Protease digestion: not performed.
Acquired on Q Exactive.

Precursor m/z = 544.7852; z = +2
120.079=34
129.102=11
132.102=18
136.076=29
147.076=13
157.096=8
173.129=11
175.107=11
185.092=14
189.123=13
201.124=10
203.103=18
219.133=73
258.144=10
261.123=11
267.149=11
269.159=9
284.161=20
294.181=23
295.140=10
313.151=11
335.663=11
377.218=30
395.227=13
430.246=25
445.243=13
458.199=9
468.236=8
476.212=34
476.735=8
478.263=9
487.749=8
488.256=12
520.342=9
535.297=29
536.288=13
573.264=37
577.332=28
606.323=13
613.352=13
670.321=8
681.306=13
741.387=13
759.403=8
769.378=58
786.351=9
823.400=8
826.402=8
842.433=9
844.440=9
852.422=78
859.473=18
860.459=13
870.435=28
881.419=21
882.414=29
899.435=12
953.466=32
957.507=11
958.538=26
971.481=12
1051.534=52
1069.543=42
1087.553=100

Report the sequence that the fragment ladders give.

The precursor ion (m/z 544.7852, charge 2+) has a neutral mass of 1087.556 Da.

The b ladder begins at 1.007 (a proton) and is read from the N-terminus:
b2 261.123: +260.116 = a gap that could be L/I + M(+15.99), or P + Y
b4 476.212: +215.089 = a gap that could be N + T, or Q + S
b5 573.264: +97.052 = P
b6 670.321: +97.057 = P
b7 769.378: +99.057 = V
b8 870.435: +101.057 = T
b9 971.481: +101.046 = T
Mass difference, last b ion to MH+ minus H2O: 99.07 = V

Together the steps give {260.116}{215.089}PPVTTV, with each open stretch written as its mass.

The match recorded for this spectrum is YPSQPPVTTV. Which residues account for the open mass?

260.116 = YP (calculated 260.116)
215.089 = SQ (calculated 215.091)
The peptide's calculated mass is 1087.555 Da.

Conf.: 90%
Other possibilities: PYSQPPVTTV (prob. 5%)
Interpreted peaks, assuming the first:
Y immonium	136.08
y(2)-H2O	201.12
y(2)	219.13
b(2)	261.12
int(PPV)	294.18
int(PSQ-H2O)	295.14
int(PSQ)	313.15
int(PPVT)	395.23
b(4)-H2O	458.20
b(4)	476.21
b(5)	573.26
int(PSQPPV)	606.32
y(6)	613.35
b(6)	670.32
a(7)	741.39
b(7)	769.38
a(8)	842.43
b(8)-H2O	852.42
b(8)	870.44
b(9)-H2O	953.47
b(9)	971.48